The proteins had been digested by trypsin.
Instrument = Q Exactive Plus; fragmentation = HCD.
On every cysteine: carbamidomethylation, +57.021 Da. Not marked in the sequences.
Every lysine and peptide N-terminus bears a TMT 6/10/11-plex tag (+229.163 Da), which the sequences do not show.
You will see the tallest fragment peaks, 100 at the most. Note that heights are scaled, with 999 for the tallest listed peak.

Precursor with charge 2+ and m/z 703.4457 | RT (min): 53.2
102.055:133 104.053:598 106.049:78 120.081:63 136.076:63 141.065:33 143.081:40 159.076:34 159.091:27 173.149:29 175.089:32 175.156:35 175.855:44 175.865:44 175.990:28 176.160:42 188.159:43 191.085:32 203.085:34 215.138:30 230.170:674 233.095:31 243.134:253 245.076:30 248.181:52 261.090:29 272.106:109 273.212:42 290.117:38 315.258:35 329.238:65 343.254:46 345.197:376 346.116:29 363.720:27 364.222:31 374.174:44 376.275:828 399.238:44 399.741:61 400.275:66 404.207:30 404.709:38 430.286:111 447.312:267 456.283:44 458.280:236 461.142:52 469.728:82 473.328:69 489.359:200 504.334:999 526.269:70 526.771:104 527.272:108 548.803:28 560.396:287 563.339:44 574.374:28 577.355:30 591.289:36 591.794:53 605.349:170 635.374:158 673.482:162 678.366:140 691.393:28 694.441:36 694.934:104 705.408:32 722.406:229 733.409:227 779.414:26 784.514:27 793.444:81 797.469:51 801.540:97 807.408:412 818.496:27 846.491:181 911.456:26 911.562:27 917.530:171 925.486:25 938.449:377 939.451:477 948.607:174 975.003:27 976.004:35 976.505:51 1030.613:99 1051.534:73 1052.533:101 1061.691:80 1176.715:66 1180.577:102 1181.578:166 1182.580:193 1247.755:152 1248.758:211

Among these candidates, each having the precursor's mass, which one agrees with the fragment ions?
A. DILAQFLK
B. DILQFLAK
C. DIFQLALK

C. Counting the matched b and y ions gives 8 for A, 9 for B and 14 for C.

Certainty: 0.99
Fragment annotation: {"imm(F)": 120.081, "whole tag": 230.170, "b1+": 345.197, "y1+": 376.275, "a2+": 430.286, "b2+": 458.280, "y2+": 489.359, "y3+": 560.396, "a3+": 577.355, "b3+": 605.349, "y4+": 673.482, "parent-H2O++": 694.441, "parent-NH3++": 694.934, "a4+": 705.408, "b4+": 733.409, "y5-NH3+": 784.514, "y5+": 801.540, "a5+": 818.496, "b5+": 846.491, "b6+": 917.530, "y6+": 948.607, "b7+": 1030.613, "y7+": 1061.691}
Probable second peptide in the scan: VAYDEMLEMASMGAK (3+), giving b2+ 400.275, y2+ 447.312, y3+ 504.334, b3+ 563.339, y4+ 635.374, b4+ 678.366, y5+ 722.406, y6+ 793.444, b5+ 807.408, b6+ 938.449, b7+ 1051.534, b8+ 1180.577